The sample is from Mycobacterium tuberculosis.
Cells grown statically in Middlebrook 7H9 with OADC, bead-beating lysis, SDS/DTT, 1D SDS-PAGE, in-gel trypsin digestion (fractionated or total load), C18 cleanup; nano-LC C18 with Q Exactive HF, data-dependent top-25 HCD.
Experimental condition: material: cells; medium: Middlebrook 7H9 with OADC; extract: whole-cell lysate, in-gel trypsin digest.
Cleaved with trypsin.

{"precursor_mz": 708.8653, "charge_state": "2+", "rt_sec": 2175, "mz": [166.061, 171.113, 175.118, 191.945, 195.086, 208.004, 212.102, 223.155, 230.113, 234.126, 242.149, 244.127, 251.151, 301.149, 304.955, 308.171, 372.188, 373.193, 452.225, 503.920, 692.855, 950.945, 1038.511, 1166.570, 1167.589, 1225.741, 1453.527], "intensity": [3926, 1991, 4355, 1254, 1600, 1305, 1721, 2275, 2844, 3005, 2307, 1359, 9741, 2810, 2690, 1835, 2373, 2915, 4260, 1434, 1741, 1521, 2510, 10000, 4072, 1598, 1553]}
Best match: IHGATGSLIDYNR (90%)
Mods: none
Elemental formula: C61H97N19O20
Theoretical neutral mass: 1415.7157 Da
Precursor error: +0.2 ppm
Bond coverage: 5 of 12
Source protein: Aspartyl/glutamyl-tRNA(Asn/Gln) amidotransferase subunit B (gatB, P9WN61)
Protein positions: 163-175
Measured neutral mass: 1415.716 Da
Residues the ladder does not order: I1-H2, T5-D10, Y11-N12
Fragment annotation: y1 = 175.118 | y3 = 452.225 | y9 = 1038.511 | y11 = 1166.570 | b2 = 251.151 | b3 = 308.171 | a2 = 223.155 | internal HG = 195.086 | internal GAT-18 = 212.102 | internal GAT = 230.113